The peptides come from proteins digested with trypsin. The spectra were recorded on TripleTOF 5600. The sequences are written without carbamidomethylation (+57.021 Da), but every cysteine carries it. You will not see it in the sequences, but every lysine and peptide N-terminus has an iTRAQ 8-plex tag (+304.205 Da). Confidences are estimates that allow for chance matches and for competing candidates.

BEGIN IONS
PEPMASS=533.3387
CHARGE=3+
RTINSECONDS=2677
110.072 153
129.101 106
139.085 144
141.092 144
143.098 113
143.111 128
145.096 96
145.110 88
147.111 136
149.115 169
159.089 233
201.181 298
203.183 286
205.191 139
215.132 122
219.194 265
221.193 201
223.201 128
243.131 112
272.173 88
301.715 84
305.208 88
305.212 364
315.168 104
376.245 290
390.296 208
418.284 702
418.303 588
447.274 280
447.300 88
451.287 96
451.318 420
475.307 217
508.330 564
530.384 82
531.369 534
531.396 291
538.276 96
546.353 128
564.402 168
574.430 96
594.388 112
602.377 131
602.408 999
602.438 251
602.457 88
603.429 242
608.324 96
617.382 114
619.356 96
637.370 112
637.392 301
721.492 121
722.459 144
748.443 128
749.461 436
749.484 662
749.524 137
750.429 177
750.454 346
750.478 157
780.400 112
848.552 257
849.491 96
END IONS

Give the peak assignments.
305.212 is whole tag; 390.296 is a(1)+; 418.303 is b(1)+; 451.318 is y(1)+; 508.330 is y(2)+; 574.430 is a(3)+; 602.408 is b(3)+; 637.392 is y(3)+; 721.492 is a(4)+; 749.484 is b(4)+; 750.478 is y(4)+; 848.552 is b(5)+

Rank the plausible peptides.
IIAFVLEGK, 99%

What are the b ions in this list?
b1, b3, b4 and b5.